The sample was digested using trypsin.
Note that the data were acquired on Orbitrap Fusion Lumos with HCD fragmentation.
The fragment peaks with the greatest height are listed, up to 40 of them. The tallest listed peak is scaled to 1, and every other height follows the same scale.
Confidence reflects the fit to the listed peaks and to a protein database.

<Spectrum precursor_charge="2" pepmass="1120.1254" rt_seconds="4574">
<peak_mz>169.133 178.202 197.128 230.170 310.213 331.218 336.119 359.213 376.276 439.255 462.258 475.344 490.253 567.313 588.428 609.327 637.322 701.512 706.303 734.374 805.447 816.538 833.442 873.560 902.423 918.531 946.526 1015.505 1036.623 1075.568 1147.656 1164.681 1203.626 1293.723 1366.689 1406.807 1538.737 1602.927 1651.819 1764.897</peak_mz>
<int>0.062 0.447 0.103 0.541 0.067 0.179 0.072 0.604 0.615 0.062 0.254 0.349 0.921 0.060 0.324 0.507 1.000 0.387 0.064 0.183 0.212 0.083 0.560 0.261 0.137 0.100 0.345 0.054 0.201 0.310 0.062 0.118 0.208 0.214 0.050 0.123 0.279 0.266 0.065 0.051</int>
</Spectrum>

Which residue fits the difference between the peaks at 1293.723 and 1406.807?
The match is leucine or isoleucine (L/I): gap 113.084, residue mass 113.084.

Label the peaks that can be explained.
internal-PV-CO 169.133, internal-PV 197.128, whole tag 230.170, internal-PVI 310.213, a1 331.218, internal-YGD 336.119, b1 359.213, y1 376.276, internal-PVIE 439.255, a2 462.258, y2 475.344, b2 490.253, internal-PVIEQ 567.313, y3 588.428, a3 609.327, b3 637.322, y4 701.512, b4 734.374, a5 805.447, y5 816.538, b5 833.442, y6 873.560, a6 918.531, b6 946.526, y7 1036.623, b7 1075.568, y8-NH3 1147.656, y8 1164.681, b8 1203.626, y9 1293.723, b9 1366.689, y10 1406.807, b11 1538.737, y12 1602.927, b12 1651.819, b13 1764.897

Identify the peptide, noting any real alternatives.
[TMT6plex]-EMFPVIEQYGDILVK[TMT6plex]
Assignment confidence: 99%

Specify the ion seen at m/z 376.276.
The peak at m/z 376.276 is y1: the last residue (K), charge 1+.